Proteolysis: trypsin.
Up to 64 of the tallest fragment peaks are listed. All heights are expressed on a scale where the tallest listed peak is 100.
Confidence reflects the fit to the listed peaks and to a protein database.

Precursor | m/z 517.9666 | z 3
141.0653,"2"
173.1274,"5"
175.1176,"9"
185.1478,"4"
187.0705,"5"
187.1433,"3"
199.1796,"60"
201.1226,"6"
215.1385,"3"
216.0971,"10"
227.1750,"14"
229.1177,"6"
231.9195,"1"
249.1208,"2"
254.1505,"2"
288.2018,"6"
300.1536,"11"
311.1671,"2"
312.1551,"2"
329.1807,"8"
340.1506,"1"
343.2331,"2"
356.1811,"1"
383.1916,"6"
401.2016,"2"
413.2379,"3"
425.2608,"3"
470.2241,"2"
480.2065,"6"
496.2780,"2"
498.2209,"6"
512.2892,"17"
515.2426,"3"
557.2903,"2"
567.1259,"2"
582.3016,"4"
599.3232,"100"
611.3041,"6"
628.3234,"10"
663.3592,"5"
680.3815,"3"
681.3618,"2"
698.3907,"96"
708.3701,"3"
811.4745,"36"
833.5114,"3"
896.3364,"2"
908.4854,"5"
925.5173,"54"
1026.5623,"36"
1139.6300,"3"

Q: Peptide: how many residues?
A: 14 residues.

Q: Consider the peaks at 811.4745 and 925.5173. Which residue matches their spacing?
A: Peak-to-peak difference 114.0428; matches asparagine (N), residue mass 114.0429.

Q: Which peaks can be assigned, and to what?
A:
  599.3232 y5
  698.3907 y6
  199.1796 a2
  925.5173 y8
  811.4745 y7
  1026.5623 y9
  512.2892 y4
  227.1750 b2
  300.1536 internal-IAD
  216.0971 internal-TN
  175.1176 y1
  329.1807 internal-LTN
  201.1226 internal-DL-CO
  229.1177 internal-DL
  288.2018 y2
  187.0705 internal-AD
  663.3592 y12++
  908.4854 y8-NH3
  582.3016 y5-NH3
  680.3815 y6-H2O
  425.2608 y3
  187.1433 internal-LT-CO
  215.1385 internal-LT
  413.2379 b4
  401.2016 internal-ADLT
  681.3618 y6-NH3
  311.1671 internal-LTN-H2O

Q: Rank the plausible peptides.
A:
#1 LIADLTNLVSSHIR | almost certain